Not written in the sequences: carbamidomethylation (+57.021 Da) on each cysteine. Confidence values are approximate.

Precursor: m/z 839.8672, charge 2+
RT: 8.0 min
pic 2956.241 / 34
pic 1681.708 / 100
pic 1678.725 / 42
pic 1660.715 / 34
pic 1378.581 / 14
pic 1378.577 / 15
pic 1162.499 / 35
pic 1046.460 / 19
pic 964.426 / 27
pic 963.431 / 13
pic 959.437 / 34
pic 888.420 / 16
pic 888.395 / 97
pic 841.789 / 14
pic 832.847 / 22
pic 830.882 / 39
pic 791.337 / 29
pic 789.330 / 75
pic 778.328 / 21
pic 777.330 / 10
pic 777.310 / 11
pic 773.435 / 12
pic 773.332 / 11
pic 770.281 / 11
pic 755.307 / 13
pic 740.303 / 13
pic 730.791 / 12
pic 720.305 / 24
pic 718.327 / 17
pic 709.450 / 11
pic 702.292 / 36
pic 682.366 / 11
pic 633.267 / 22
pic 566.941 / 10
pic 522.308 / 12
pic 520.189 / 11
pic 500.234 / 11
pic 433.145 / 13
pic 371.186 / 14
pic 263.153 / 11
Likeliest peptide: SLTSEDSAVYYCAGR
Probability correct: 90%
Other candidates: -
Modifications: only the fixed ones
Formula: C70H107N19O27S
Theoretical neutral mass: 1677.7305 Da
Source protein: IgG1 heavy chain VDJ region (X5J4H7)
Protein positions: 77-91
Observed mass: 1677.720 Da
Ion assignments:
371.186,b4-H2O
500.234,b5-H2O
633.267,b6
702.292,b7-H2O
720.305,b7
730.791,y13-H2O(2+)
773.332,b8-H2O
789.330,y6
791.337,b8
888.395,y7
959.437,y8
1046.460,y9
1678.725,p

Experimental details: The sample was prepared from Mus musculus. For digestion, trypsin was used. MS instrument: timsTOF Pro.